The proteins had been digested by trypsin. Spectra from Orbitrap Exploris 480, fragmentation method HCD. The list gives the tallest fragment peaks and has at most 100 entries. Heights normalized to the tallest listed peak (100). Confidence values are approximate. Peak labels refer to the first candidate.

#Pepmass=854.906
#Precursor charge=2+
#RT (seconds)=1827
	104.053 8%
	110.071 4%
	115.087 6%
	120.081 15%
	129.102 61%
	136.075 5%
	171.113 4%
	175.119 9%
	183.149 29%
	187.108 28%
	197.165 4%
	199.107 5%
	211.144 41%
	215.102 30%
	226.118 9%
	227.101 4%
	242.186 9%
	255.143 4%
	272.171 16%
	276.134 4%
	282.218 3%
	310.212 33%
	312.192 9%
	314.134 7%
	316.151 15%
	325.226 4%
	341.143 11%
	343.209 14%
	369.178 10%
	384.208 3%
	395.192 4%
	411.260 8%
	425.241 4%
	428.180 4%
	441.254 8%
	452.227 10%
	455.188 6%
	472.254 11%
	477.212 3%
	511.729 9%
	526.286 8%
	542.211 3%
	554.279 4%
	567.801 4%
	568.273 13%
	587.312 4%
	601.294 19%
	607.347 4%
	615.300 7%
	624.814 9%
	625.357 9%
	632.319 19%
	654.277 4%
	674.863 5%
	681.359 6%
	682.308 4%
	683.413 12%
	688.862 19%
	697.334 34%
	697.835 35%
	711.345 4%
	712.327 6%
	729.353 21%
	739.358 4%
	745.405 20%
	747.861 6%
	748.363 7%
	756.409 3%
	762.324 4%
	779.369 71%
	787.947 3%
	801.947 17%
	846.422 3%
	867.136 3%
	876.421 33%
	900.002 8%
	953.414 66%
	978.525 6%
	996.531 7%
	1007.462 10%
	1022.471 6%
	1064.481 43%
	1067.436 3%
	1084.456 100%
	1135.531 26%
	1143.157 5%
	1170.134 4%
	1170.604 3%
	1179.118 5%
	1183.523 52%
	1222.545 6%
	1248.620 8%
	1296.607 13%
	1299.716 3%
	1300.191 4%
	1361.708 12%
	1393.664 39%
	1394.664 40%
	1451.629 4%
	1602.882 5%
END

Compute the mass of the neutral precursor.
The value is 1707.797 Da, the product of (m/z − 1.00728) and 2.

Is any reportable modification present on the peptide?
Yes, specifically propionamide on C8.

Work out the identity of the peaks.
104.053 = imm. M, 136.075 = imm. Y, 175.119 = y1, 187.108 = a2, 215.102 = b2, 310.212 = int. PLV, 312.192 = int. TPL, 316.151 = b3, 395.192 = b4-18, 411.260 = int. VTPL, 441.254 = int. PLVM, 452.227 = y3, 477.212 = y7^2, 526.286 = b5, 607.347 = b6-18, 615.300 = int. PLVMC[+71.0371], 625.357 = b6, 697.334 = y11^2, 697.835 = y11^2 iso1, 747.861 = y12^2, 748.363 = y12^2 iso1, 779.369 = y6, 953.414 = y7, 1067.436 = y8-17, 1084.456 = y8, 1183.523 = y9, 1296.607 = y10, 1393.664 = y11, 1394.664 = y11 iso1

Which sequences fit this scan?
DVTPLVMC[+71.0371]PTEYNR
Assignment confidence: strong

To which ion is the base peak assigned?
For m/z 1084.456, the assignment is y8: the last 8 residues (MCPTEYNR), charge 1+.

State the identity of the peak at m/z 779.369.
The ion observed at m/z 779.369 is y6. It represents the last 6 residues (PTEYNR), charge 1+.

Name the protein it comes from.
Hyalurononglucosaminidase (Amuc_0052, B2ULA9), residues 269 to 282.